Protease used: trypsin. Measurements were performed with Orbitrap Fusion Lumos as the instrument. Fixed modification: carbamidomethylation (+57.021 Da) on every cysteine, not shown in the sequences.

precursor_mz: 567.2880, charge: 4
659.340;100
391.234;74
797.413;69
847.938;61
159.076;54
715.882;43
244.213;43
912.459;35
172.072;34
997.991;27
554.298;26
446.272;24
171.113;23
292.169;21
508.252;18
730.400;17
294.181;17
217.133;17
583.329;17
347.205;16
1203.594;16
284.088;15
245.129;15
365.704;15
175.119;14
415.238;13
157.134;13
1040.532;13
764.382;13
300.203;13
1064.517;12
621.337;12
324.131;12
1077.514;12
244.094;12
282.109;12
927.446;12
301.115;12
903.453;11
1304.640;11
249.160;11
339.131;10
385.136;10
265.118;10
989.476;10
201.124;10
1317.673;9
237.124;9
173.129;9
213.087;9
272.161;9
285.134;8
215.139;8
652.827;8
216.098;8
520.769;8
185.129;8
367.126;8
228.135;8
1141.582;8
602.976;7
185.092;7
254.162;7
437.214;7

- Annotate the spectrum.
  y2 294.18
y3 391.23
y4 554.30
y8 1064.52
y10 1317.67
y10 2+ 659.34
y11 2+ 715.88
y12 2+ 797.41
y13 2+ 847.94
y14 2+ 912.46
y16 2+ 997.99
b2 159.08
b3 272.16
y9-NH3 1203.59
y14-H2O 2+ 903.45
y16-NH3 2+ 989.48
internal-GL 171.11
internal-GN 172.07
internal-NE-CO 216.10
internal-PF-CO 217.13
internal-GLG 228.14
internal-TY-CO 237.12
internal-NE 244.09
internal-PF 245.13
internal-PR 254.16
internal-TY 265.12
internal-FH 285.13
internal-GNE 301.12
internal-PRPFHE 764.38

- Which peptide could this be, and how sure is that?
  #1 TGLGNETYLPRPFHEYPFK (prob. 99%)